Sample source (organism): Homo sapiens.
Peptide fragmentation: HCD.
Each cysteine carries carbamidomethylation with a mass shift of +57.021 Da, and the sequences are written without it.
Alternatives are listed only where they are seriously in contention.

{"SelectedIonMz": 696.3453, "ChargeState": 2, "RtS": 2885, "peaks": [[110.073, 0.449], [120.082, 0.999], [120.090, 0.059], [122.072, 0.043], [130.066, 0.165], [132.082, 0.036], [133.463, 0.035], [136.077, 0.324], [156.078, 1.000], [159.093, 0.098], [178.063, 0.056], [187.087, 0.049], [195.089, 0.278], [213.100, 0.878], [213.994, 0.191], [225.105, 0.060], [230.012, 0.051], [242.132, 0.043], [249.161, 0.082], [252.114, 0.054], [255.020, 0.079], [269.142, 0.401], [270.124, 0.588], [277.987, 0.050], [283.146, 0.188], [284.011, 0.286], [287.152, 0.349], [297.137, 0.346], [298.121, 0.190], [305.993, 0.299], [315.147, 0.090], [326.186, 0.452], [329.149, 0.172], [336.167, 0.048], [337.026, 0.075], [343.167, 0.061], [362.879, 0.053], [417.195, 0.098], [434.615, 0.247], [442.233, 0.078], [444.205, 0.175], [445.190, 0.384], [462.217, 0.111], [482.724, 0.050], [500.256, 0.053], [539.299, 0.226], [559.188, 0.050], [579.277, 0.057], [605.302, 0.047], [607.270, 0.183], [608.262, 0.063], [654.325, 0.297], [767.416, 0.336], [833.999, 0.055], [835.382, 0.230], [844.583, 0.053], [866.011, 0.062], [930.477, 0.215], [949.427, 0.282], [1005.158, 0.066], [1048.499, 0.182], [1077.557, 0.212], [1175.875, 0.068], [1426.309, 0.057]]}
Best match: QWFYLDNVIGH (confident)
Mods: none
Precursor error: +6.5 ppm
Residues the ladder does not order: Q1-W2, N7-V8
Assigned peaks: y1 = 156.078, imm F = 120.082, y2 = 213.100, y3 = 326.186, imm H = 110.073, b3-17 = 445.190, a2 = 287.152, b2-18 = 297.137, y7 = 767.416, imm Y = 136.077, y6 = 654.325, b7-18 = 949.427, y2-18 = 195.089, b6-18 = 835.382, y5 = 539.299, y8 = 930.477, y9 = 1077.557, b2-17 = 298.121, b4-18 = 607.270, b8-18 = 1048.499, b3-18 = 444.205, int(DNV) = 329.149, b3 = 462.217, imm W = 159.093, b2 = 315.147, int(LDNV) = 442.233, b4-17 = 608.262, int(LDN) = 343.167